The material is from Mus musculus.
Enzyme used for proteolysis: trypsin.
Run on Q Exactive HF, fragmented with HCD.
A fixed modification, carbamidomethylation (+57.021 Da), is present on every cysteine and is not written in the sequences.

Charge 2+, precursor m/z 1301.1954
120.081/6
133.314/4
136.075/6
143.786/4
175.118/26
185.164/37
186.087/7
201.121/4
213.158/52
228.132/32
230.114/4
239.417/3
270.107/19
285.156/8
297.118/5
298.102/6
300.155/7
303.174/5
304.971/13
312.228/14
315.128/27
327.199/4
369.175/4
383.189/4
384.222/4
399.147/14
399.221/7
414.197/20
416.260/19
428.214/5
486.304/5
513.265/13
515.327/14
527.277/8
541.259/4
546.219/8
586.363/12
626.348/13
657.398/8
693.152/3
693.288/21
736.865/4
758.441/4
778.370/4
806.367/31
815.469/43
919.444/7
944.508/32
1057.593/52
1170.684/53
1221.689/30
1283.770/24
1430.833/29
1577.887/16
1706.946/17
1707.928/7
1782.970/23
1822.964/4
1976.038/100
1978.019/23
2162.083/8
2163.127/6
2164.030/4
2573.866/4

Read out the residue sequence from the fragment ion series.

Precursor: m/z 1301.1954; charge: 2+; neutral mass: 2600.376 Da.

Starting from water plus a proton (19.018), the y series reads from the C-terminus:
y1 175.118: +156.100 = R
y2 303.174: +128.056 = Q
y3 416.260: +113.086 = L/I
y4 515.327: +99.067 = V
y5 586.363: +71.036 = A
y6 657.398: +71.035 = A
y7 758.441: +101.043 = T
y8 815.469: +57.028 = G
y9 944.508: +129.039 = E
y10 1057.593: +113.085 = L/I
y11 1170.684: +113.091 = L/I
y12 1283.770: +113.086 = L/I
y13 1430.833: +147.063 = F
y14 1577.887: +147.054 = F
y15 1706.946: +129.059 = E
y(n) 1976.038: +269.092 = a gap, not read here
y(n) 2162.083: +186.045 = a gap, perhaps A + D, or E + G
From the final y ion to the whole peptide (MH+): 439.30 = a gap, not read here

From the N-terminus, the b series, with one proton (1.007) as its origin:
b2 213.158: +212.151 = a gap, perhaps L/I + V
b3 312.228: +99.070 = V
b(n) 626.348: +314.120 = a gap, perhaps Q + W

Given the precursor mass, the b ion at 312.228 and the y ion at 2162.083 break bonds that are 128.08 apart: Q

These singly charged ions give only part of the sequence: <gap 212.151>VQ<gap 186.045><gap 269.092>EFFLLLEGTAAVLQR. I and L are not distinguished.

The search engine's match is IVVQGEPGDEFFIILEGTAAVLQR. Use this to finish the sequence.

IV accounts for the 212.151 gap (calc. 212.152).
GE accounts for the 186.045 gap (calc. 186.064).
PGD accounts for the 269.092 gap (calc. 269.101).
Calculated mass 2600.385 Da; observed 2600.376 Da.

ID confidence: 99%
Labelled peaks:
mz,ion
1976.038,y18
1170.684,y11
1057.593,y10
213.158,b2
815.469,y8
185.164,a2
944.508,y9
228.132,internal VQ
1430.833,y13
315.128,internal QGE
175.118,y1
1283.770,y12
693.288,internal PGDEFF
414.197,internal VQGE
416.260,y3
270.107,internal PGD
1706.946,y15
1577.887,y14
312.228,b3
399.147,internal EPGD
515.327,y4
626.348,b6
586.363,y5
657.398,y6
285.156,internal VQG
2162.083,y20
546.219,internal PGDEF
186.087,internal QG
300.155,internal LEG
120.081,immonium F
303.174,y2
297.118,internal QGE-H2O
327.199,internal VVQ
230.114,internal GTA
758.441,y7
384.222,internal VVQG